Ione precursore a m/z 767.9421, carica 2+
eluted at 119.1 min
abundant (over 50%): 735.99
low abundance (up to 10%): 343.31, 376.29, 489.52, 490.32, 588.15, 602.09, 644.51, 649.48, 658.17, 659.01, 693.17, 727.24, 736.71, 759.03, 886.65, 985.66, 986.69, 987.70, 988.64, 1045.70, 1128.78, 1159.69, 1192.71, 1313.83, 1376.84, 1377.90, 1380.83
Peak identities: 489.52 = y(2) | 649.48 = y(3) | 1045.70 = y(7) | 1192.71 = y(8) | 343.31 = b(1) | 490.32 = b(2) | 644.51 = b(4) | 886.65 = b(6) | 1159.69 = b(8) | 759.03 = parent-H2O²⁺
Plausible peptides:
1. (tmt)-LM(ox)GPIEC(cam)LK(tmt): 0.90
Modifications: a TMT 6/10/11-plex tag on the N-terminus, oxidation on M2, carbamidomethylation on C7 and a TMT 6/10/11-plex tag on K9
Elemental formula: C62[13C]8H121N13[15N]2O18S2
Mass error: +2.1 ppm
Intensity explained: 13%
Backbone bonds with an ion: 6 of 8
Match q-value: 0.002
Protein: Nck-associated protein 1-like (NCKAP1L, P55160)
Protein positions: 936-944
Taxon: Homo sapiens
Precursor neutral mass: 1533.870 Da
Specificity: one end was not made by the enzyme
Order not shown by the fragments: G3-P4, I5-E6

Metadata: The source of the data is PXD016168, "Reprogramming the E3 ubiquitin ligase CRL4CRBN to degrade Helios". The sample originates from Homo sapiens. Experimental condition: run type: fraction series; strain: Jurkat; material: cells; health: T-cell acute lymphoblastic leukemia cell line; time: 4 hours; tmt channels: vehicle (DMSO) x3, ALV1 1 µM, ALV2 1 µM; fraction: 20. Protease: trypsin. Fragmentation: CID; instrument: Orbitrap Fusion Lumos. Fragment tolerance: 0.5 m/z.